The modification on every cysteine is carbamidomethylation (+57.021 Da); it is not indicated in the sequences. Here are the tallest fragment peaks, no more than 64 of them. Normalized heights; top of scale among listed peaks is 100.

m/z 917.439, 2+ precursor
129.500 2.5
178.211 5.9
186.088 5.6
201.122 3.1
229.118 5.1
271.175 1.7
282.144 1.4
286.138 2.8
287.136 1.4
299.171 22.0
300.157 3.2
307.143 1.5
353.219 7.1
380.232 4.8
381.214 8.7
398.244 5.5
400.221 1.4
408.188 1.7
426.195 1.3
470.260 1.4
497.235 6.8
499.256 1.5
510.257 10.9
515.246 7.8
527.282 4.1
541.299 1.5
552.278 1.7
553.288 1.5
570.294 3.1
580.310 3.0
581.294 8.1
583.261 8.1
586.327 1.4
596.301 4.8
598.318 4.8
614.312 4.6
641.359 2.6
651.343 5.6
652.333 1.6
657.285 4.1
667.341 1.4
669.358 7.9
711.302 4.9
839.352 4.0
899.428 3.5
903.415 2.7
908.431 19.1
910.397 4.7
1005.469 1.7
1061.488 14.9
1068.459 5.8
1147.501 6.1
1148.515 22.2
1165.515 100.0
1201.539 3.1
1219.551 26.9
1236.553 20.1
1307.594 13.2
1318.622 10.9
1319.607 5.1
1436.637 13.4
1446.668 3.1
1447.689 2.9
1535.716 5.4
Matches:
* QGLVEAAPGTAQSDTTCK, probability 99%
Modified residues: only the fixed ones
Calculated monoisotopic mass: 1832.8574 Da
Cleavages seen: 12 of 17
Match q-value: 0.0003
Neutral mass: 1832.863 Da
Order not shown by the fragments: Q1-G2, G9-T10, S13-T15, C17-K18
Fragment matches: y11 at 1165.515; b3 at 299.171; y12 at 1236.553; p-H2O 2+ at 908.431; y14 at 1436.637; y13 at 1307.594; b5-NH3 at 510.257; b4-NH3 at 381.214; b6-NH3 at 581.294; y11 2+ at 583.261; b7 at 669.358; y11-H2O at 1147.501; y10 at 1068.459; b7-H2O at 651.343; b2 at 186.088; b4 at 398.244; y15 at 1535.716; internal VE at 229.118; y6 at 711.302; b4-H2O at 380.232; b6 at 598.318; y8 at 910.397; b5 at 527.282; y7 at 839.352; internal VEA at 300.157; internal VE-CO at 201.122; b6-H2O at 580.310; a7 at 641.359; y3 at 408.188; a3 at 271.175; b7-NH3 at 652.333; y2 at 307.143; internal AQS at 287.136; b3-NH3 at 282.144

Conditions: Spectra from Orbitrap Fusion ETD, fragmentation method HCD. Source: synthetic peptides.